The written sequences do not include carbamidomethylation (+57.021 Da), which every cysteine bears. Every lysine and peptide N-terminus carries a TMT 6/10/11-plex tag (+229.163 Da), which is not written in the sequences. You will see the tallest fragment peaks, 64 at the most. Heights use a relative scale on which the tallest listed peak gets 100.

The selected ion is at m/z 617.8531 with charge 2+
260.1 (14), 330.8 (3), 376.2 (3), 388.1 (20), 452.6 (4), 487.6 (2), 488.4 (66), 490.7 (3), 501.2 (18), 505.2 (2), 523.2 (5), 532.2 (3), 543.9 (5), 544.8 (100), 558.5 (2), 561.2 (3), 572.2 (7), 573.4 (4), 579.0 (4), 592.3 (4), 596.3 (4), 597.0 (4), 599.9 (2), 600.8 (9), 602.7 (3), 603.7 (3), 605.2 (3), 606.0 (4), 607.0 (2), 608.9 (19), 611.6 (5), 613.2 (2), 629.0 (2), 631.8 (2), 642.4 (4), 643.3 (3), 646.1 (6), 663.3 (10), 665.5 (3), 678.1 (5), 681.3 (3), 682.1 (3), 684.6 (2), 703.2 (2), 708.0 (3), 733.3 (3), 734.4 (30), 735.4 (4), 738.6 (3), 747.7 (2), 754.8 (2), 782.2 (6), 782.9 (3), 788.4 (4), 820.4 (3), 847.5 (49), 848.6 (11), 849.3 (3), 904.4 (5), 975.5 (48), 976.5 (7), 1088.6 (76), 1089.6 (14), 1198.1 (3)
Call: FQSAAIGALQ (99%)
PTMs: only the fixed ones
Elemental formula: C53[13C]4H92N13[15N]O16
Matched intensity: 51%
Neutral mass: 1233.692 Da
Residues the ladder does not order: F1-Q2
Identified fragments:
260.1  y2
388.1  y4
501.2  y5
505.2  b2
572.2  y6
592.3  b3
608.9  precursor-H2O²⁺
663.3  b4
734.4  b5
735.4  b5+i
847.5  b6
848.6  b6+i
904.4  b7
975.5  b8
976.5  b8+i
1088.6  b9
1089.6  b9+i

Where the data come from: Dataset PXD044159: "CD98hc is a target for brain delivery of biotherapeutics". Origin (species): Homo sapiens. Proteolytic enzyme: trypsin. Acquired on Orbitrap Fusion with CID. Expect fragment mass errors of up to 0.5 m/z.